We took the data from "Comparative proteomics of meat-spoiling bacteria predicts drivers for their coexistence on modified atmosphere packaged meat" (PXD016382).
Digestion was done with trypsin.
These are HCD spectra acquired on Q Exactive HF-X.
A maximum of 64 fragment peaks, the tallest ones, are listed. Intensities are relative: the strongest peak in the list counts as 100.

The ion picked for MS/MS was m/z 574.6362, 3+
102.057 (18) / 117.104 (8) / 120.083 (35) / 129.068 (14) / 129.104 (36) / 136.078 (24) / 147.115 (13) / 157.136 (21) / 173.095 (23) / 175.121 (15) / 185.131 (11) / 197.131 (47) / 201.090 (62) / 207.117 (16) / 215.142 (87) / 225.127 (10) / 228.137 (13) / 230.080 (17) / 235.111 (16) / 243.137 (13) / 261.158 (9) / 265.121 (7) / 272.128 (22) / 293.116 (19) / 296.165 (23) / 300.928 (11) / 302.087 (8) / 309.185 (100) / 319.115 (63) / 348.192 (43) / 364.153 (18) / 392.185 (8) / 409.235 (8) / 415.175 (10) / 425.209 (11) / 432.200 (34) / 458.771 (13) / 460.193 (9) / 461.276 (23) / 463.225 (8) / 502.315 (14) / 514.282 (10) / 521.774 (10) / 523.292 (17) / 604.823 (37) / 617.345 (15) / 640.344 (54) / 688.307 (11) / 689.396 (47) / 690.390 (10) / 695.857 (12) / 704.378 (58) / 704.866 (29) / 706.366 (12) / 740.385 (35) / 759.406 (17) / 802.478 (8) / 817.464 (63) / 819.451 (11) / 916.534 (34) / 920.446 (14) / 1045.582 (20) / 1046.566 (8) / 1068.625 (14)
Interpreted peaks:
102.06 a1
136.08 imm(Y)
157.14 internal IA-CO
173.10 internal AE-CO
175.12 y1
185.13 internal IA
201.09 internal AE
207.12 internal AY-CO
215.14 a2
225.13 b2-H2O
235.11 internal AY
243.14 b2
265.12 internal YE-CO
272.13 internal AEA
293.12 internal YE
296.17 b3-H2O
364.15 internal EAY
392.19 internal YEV
409.24 y7²⁺
425.21 b4-H2O
458.77 y8²⁺
463.23 internal AYEV
502.32 y4
514.28 y9-H2O²⁺
523.29 y9²⁺
604.82 y10²⁺
617.35 y5
640.34 y11²⁺
695.86 y12-H2O²⁺
704.38 y6
704.87 y12²⁺
740.39 y13²⁺
817.46 y7
916.53 y8
1045.58 y9
Suggested sequence: EIAEAYEVLSDAQKR - 0.99
Modified residues: none
Molecular formula: C74H120N20O27
Calculated mass: 1720.8632 Da
Intensity explained: 57%
Bonds covered: 11 of 14
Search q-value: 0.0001
Protein's organism: Carnobacterium maltaromaticum
Measured neutral mass: 1720.887 Da
Order not shown by the fragments: E1-I2, A12-K14